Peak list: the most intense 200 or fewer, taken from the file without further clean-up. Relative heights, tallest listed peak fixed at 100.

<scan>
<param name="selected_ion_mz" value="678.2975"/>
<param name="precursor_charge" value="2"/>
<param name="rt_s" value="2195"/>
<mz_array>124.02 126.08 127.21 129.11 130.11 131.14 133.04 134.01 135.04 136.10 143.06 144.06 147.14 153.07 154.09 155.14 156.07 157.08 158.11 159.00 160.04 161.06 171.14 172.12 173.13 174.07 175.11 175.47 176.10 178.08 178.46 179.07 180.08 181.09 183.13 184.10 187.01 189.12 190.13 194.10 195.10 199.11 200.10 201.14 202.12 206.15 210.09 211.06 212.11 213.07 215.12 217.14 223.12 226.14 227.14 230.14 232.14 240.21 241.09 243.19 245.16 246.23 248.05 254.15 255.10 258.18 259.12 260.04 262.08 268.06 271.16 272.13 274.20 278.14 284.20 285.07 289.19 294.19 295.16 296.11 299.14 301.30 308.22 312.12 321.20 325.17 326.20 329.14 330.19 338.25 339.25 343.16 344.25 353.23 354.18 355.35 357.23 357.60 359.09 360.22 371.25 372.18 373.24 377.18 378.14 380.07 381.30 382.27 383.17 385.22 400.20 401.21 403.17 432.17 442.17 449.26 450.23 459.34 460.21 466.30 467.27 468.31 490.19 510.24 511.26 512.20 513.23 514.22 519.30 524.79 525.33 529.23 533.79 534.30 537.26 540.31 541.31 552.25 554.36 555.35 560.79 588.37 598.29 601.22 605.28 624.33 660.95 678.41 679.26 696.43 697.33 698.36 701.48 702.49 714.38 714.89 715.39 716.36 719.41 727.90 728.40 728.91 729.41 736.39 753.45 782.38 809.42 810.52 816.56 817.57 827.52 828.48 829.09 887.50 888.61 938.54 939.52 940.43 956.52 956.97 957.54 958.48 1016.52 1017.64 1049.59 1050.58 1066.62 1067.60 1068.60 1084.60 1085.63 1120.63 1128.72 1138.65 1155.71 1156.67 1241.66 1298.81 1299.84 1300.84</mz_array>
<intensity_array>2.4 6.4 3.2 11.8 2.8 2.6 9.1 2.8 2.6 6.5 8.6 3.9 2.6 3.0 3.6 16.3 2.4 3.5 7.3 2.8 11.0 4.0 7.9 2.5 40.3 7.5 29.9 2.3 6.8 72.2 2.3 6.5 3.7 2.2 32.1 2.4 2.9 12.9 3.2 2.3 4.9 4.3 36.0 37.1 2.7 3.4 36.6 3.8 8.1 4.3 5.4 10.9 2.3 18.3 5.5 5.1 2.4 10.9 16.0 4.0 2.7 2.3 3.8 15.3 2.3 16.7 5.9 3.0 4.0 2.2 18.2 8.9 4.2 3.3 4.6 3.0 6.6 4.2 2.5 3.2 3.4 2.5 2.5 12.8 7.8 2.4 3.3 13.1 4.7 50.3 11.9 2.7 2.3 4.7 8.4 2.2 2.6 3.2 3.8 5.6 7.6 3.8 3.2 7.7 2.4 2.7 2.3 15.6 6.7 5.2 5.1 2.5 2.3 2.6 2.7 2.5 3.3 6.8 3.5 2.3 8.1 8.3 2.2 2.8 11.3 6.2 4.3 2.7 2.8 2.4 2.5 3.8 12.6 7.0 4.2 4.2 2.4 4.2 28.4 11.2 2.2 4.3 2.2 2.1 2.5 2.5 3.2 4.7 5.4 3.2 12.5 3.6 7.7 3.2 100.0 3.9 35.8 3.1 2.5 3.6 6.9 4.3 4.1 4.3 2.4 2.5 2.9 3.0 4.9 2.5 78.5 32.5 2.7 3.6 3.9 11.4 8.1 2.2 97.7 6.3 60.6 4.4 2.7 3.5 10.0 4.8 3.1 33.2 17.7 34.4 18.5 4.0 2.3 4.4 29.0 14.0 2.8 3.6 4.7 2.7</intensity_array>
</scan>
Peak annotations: immonium Y 136.10 | a2 173.13 | y1 175.11 | b2-H2O 183.13 | b2 201.14 | b3-H2O 254.15 | y2 338.25 | b4-H2O 382.27 | b4 400.20 | y3-H2O 449.26 | y3 467.27 | b5-H2O 511.26 | b5 529.23 | y8-H2O^2 533.79 | y4 554.36 | y4 iso1 555.35 | y5-NH3 697.33 | y5-NH3 iso1 698.36 | y5 714.38 | y6-H2O 809.42 | y6 827.52 | y6 iso1 828.48 | y7-H2O 938.54 | y7 956.52 | y8 1084.60 | y8 iso1 1085.63 | y9 1155.71 | y9 iso1 1156.67
Best hit: EAAQELC[Carbamidomethyl]SEYR
Est. probability: 99%
Not ruled out: none in contention
Formula: C55H86N16O22S
Matched intensity: 41%
Bonds covered: 9 of 10
Precursor neutral mass: 1354.580 Da
Residues whose order the peaks leave open: E1-A2

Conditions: Digested with trypsin. Fragmentation was carried out by HCD. The fragment scans are low resolution (about ±0.5 m/z).